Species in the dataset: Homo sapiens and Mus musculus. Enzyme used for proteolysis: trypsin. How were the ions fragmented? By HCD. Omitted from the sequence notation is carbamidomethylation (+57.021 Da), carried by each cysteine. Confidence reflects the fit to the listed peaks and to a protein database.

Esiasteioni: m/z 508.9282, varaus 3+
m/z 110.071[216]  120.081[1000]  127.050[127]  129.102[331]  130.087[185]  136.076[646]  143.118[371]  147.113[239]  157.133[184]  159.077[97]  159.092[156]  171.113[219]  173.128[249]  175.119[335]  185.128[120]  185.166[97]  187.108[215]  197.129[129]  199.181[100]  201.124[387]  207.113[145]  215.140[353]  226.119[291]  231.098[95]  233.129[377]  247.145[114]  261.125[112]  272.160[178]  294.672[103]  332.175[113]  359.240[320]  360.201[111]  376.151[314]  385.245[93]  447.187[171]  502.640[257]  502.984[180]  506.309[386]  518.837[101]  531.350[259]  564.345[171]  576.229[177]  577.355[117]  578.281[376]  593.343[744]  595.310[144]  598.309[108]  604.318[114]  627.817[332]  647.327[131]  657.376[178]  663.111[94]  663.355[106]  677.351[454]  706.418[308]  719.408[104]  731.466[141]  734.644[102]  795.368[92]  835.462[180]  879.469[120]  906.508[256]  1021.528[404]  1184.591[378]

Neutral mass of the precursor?
Take the m/z, subtract 1.00728, multiply what remains by 3, and you get 1523.763 Da.

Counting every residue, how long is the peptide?
Residues: 14.

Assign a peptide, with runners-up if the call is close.
GSVPYDAELSFALR (99%)

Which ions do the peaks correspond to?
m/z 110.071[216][none]  120.081[1000][Imm-F]  127.050[127][b2-18]  129.102[331][none]  130.087[185][none]  136.076[646][Imm-Y]  143.118[371][none]  147.113[239][none]  157.133[184][none]  159.077[97][none]  159.092[156][none]  171.113[219][none]  173.128[249][none]  175.119[335][y1]  185.128[120][none]  185.166[97][none]  187.108[215][none]  197.129[129][none]  199.181[100][none]  201.124[387][none]  207.113[145][none]  215.140[353][none]  226.119[291][b3-18]  231.098[95][none]  233.129[377][none]  247.145[114][none]  261.125[112][none]  272.160[178][none]  294.672[103][none]  332.175[113][none]  359.240[320][y3]  360.201[111][none]  376.151[314][PYD internal]  385.245[93][none]  447.187[171][PYDA internal]  502.640[257][none]  502.984[180][none]  506.309[386][y4]  518.837[101][none]  531.350[259][none]  564.345[171][none]  576.229[177][PYDAE internal]  577.355[117][none]  578.281[376][none]  593.343[744][y5]  595.310[144][none]  598.309[108][none]  604.318[114][none]  627.817[332][none]  647.327[131][none]  657.376[178][none]  663.111[94][none]  663.355[106][none]  677.351[454][none]  706.418[308][y6]  719.408[104][none]  731.466[141][none]  734.644[102][none]  795.368[92][none]  835.462[180][y7]  879.469[120][none]  906.508[256][y8]  1021.528[404][y9]  1184.591[378][y10]